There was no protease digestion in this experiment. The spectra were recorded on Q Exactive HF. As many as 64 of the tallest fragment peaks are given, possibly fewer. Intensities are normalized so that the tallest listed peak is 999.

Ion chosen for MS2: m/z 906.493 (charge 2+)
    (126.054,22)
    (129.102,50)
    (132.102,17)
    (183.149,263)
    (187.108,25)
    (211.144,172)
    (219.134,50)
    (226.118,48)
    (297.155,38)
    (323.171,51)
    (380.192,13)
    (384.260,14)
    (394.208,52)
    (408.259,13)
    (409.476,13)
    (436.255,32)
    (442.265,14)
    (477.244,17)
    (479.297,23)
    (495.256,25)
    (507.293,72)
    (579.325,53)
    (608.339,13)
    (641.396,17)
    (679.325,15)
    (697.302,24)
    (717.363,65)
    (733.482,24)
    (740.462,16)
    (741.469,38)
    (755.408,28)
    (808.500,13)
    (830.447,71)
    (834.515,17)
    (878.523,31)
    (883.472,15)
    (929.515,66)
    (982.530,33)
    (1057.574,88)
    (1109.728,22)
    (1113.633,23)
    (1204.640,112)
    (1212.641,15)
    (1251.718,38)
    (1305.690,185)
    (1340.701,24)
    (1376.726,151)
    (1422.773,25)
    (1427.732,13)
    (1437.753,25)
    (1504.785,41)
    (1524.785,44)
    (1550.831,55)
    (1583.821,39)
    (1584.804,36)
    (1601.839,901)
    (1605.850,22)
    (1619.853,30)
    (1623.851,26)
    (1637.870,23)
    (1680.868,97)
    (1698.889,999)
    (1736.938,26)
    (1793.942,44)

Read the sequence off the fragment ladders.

The precursor has m/z 906.493 and charge 2+, which gives a neutral mass of 1810.971 Da.

In the y series, reading runs from the C-terminus and begins at water plus a proton (19.018):
y? 717.363: +698.345 = unidentified residues
y? 830.447: +113.084 = L/I
y? 929.515: +99.068 = V
y? 1057.574: +128.059 = Q
y? 1204.640: +147.066 = F
y? 1305.690: +101.050 = T
y? 1376.726: +71.036 = A
y? 1504.785: +128.059 = Q
y? 1601.839: +97.054 = P
y? 1698.889: +97.050 = P
Intact peptide (MH+) less the final y ion: 113.09 = L/I

b series | from N-terminus | start H+ (1.007):
b2 211.144: +210.137 = possibly L/I + P (order not shown)
b4 436.255: +225.111 = possibly P + Q (order not shown)
b5 507.293: +71.038 = A
b6 608.339: +101.046 = T
b7 755.408: +147.069 = F
b8 883.472: +128.064 = Q
b9 982.530: +99.058 = V
b11 1251.718: +269.188 = possibly L/I + R (order not shown)
b13 1422.773: +171.055 = possibly G + N (order not shown)
b? 1550.831: +128.058 = possibly Q, or A + G (order not shown)
b? 1637.870: +87.039 = S
b? 1736.938: +99.068 = V
Going from the last b ion to the whole peptide (MH+ minus water): 57.03 = G

b 1251.718 plus y 717.363 differs from the neutral mass plus two protons by 156.10 = R

Reading, N- to C-terminus: LPPQATFQVLR<171.055><128.058>SVG (unresolved stretches are given as masses). Any L could be I.

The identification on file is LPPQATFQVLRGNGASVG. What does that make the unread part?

GN weighs 171.064, for the gap of 171.055.
GA weighs 128.059, for the gap of 128.058.
The peptide's calculated mass is 1810.969 Da.

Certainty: almost certain
Peak identities: a2 183.149, internal SV 187.108, b2 211.144, internal PQ 226.118, internal PQA 297.155, internal PPQ 323.171, internal PPQA 394.208, a4 408.259, b4 436.255, a5 479.297, internal PPQAT 495.256, b5 507.293, b6 608.339, y8 717.363, b7 755.408, y9 830.447, b8 883.472, y10 929.515, b9 982.530, y11 1057.574, y12 1204.640, b11 1251.718, y13 1305.690, y14 1376.726, b13 1422.773, y15 1504.785, b15 1550.831, y16-H2O 1583.821, y16-NH3 1584.804, y16 1601.839, b16-H2O 1619.853, b16 1637.870, y17-H2O 1680.868, y17 1698.889, b17 1736.938